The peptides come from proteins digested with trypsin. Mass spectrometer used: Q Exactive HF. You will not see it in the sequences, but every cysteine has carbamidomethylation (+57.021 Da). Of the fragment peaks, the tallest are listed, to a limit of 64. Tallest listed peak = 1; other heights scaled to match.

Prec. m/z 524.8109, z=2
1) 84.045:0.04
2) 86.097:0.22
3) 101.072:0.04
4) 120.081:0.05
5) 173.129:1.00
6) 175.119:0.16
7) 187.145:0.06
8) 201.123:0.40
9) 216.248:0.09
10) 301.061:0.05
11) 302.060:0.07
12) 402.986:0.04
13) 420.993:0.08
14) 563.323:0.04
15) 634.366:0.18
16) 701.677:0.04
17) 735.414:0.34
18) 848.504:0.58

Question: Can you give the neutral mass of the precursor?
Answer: Result 1047.607 Da; calc: (m/z − 1.00728) × 2.

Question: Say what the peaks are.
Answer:
175.119,y1
634.366,y5
735.414,y6
848.504,y7
201.123,b2
173.129,a2
84.045,imm. Q-NH3
86.097,imm. L/I
101.072,imm. Q
120.081,imm. F

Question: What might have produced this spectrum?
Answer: TVLTAQFLR - confident, 99%

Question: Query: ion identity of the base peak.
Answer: That's a2 at m/z 173.129, in other words the first 2 residues (TV), charge 1+, minus CO.

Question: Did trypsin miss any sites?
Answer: No missed sites.

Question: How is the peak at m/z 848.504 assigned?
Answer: Peak m/z 848.504 -> y7: the last 7 residues (LTAQFLR), charge 1+.

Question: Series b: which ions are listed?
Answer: b2.